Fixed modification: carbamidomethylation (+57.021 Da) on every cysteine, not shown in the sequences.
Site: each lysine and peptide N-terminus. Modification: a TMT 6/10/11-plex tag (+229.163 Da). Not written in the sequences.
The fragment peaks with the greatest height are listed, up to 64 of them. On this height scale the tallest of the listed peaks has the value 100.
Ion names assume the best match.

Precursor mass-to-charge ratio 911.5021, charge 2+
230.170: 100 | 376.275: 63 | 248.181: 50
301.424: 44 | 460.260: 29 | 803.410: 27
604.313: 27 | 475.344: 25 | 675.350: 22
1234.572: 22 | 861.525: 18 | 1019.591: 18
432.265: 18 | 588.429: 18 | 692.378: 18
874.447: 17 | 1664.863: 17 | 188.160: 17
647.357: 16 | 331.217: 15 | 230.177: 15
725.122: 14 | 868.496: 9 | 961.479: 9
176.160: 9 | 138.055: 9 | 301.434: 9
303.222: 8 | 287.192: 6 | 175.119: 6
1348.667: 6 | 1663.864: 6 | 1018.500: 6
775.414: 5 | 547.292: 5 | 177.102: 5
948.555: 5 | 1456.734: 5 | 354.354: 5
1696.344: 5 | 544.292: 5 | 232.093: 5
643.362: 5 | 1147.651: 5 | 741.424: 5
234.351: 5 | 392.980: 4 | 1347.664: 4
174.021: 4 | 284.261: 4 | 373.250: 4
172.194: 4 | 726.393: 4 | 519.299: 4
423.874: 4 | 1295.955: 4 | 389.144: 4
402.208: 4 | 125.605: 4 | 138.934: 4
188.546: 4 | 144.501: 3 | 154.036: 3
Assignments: y1 376.275, y2 475.344, y3 588.429, y6 861.525, y7 948.555, y8 1019.591, y9 1147.651, b1 331.217, b2 460.260, b3 547.292, b4 604.313, b5 675.350, b6 803.410, b7 874.447, b8 961.479, b9 1018.500, b11 1234.572, b12 1347.664, a1 303.222, a2 432.265, a3 519.299, a5 647.357, a6 775.414, int. SGS 232.093, intact tag 230.170, b12 M+1 1348.667
Candidate sequences: {"TESGAQASGSELVK": "firm"}
PTMs: only the fixed ones
Theoretical neutral mass: 1820.9886 Da
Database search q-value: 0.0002
Taxon: Mus musculus
Observed mass: 1820.990 Da
Stretches of unproven order: S10-E11

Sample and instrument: Sample species: Mus musculus. Experimental condition: run type: fraction series; material: hippocampus; time: 12 months of age; extract: RIPA-insoluble fraction (8 M urea, 2% SDS); tmt mix: wild type and N40K transgenic; fraction: 30. The sample was digested using trypsin. How were the spectra acquired? On Q Exactive HF, using HCD.